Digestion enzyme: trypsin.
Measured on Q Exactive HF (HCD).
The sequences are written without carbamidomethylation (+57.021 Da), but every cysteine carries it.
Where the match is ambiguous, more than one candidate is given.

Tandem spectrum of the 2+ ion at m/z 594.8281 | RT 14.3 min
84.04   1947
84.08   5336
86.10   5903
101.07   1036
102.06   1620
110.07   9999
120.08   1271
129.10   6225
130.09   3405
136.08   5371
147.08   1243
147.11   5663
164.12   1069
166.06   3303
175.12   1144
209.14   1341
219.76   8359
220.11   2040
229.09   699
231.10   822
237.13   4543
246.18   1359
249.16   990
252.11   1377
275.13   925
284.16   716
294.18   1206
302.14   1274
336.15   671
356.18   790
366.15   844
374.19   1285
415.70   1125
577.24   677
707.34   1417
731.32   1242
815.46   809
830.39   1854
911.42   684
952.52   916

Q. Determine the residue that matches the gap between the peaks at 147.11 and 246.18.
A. Delta = 99.07; match: valine (V) (residue mass 99.07).

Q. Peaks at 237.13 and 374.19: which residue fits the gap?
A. Here the gap is 137.06, a match for histidine (H) with its residue mass of 137.06.

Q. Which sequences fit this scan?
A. VHHNNLDIVK (confidence 99%)

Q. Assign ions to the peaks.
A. 84.08 = imm. K-NH3, 86.10 = imm. L/I, 110.07 = imm. H, 129.10 = y1-H2O, 130.09 = y1-NH3, 147.11 = y1, 209.14 = a2, 229.09 = internal NN, 237.13 = b2, 246.18 = y2, 252.11 = internal HN, 275.13 = internal HH, 356.18 = b3-H2O, 366.15 = internal HNN, 374.19 = b3, 415.70 = b7++, 815.46 = y7, 830.39 = b7, 952.52 = y8

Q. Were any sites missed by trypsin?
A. No, none.

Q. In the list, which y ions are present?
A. y1, y2, y7 and y8.